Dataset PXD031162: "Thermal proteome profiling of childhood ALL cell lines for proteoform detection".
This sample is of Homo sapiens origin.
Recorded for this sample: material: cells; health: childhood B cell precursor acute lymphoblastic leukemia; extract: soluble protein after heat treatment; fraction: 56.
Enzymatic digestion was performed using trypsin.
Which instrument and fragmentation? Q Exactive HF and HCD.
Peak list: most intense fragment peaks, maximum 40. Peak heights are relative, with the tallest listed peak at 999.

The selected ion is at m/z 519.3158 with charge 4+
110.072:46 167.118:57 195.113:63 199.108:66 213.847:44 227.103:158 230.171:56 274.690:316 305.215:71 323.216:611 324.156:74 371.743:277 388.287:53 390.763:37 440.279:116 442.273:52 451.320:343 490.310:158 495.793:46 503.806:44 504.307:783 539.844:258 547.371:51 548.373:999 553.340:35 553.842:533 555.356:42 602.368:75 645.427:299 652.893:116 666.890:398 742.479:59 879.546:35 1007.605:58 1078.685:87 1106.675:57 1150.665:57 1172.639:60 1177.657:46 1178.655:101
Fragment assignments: y1 +K(tmtpro) (451.320); y2 +P (548.373); y2(2+) (274.690); y3 +P (645.427); y3(2+) (323.216); y4 +P (742.479); y4(2+) (371.743); b5 (879.546); b5(2+) (440.279); b6 +Q (1007.605); b6(2+) (504.307); b7 +V (1106.675); b7(2+) (553.842); b8(2+) +P (602.368); b9(2+) +E (666.890); b6-17(2+) (495.793); a7 (1078.685); int PP-28 (167.118); int PP (195.113); int PE-28 (199.108); int PE (227.103); int PEP (324.156); imm(H) (110.072); cleaved tag (305.215)
Best candidate: (tmtpro)-RPHIAQVPEPPPK(tmtpro) [firm, 99%]
Mods: a TMTpro tag on the N-terminus and a TMTpro tag on K13; Elemental formula: C83[13C]14H158N22[15N]4O23; Calculated mass: 2073.2344 Da; Intensity explained: 82%; Cleavages seen: 8 of 12; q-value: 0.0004; Protein: Zinc fingers and homeoboxes protein 2 (ZHX2, Q9Y6X8); Order not fixed by the main ion series: R1-A5